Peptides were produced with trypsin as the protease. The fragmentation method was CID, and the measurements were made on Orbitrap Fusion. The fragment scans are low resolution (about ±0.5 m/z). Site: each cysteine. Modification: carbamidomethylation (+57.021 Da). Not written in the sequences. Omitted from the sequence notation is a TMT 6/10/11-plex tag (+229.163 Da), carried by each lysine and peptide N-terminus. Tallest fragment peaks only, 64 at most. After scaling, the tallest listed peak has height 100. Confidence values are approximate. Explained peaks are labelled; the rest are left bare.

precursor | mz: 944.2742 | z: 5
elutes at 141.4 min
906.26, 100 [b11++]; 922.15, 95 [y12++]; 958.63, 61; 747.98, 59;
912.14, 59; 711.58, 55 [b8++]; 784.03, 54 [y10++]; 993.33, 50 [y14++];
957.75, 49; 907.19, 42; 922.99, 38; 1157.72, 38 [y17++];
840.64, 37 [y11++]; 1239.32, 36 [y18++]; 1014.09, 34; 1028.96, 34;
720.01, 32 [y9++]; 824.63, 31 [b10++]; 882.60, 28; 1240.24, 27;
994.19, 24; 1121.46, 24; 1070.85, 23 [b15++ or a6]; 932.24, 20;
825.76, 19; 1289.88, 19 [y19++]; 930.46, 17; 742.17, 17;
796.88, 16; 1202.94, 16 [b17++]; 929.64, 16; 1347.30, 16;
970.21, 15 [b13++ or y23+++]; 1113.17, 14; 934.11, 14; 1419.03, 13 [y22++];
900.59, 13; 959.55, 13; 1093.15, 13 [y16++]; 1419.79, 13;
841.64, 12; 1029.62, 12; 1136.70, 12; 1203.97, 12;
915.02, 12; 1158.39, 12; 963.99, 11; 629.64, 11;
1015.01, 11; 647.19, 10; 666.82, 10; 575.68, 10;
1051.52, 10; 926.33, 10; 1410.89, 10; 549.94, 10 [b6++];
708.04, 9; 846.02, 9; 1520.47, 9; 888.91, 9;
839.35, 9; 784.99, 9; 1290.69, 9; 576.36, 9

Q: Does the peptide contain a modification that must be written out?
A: No reportable modification.

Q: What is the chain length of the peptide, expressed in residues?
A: The peptide is 34 residues long.

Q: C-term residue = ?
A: That is arginine (R).

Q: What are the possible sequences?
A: KSPLTICYPEYAGSNTYEEAAAYIQCQFEDLNKR [near certain]

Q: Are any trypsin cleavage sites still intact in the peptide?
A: The enzyme failed to cut after K1 and K33, giving a count of 2.

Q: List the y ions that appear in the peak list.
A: y9, y10, y11, y12, y14, y16, y17, y18, y19 and y22.

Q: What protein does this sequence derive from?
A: Guanine nucleotide-binding protein G(i) subunit alpha-1 (GNAI1, P63096), residues 280 to 313.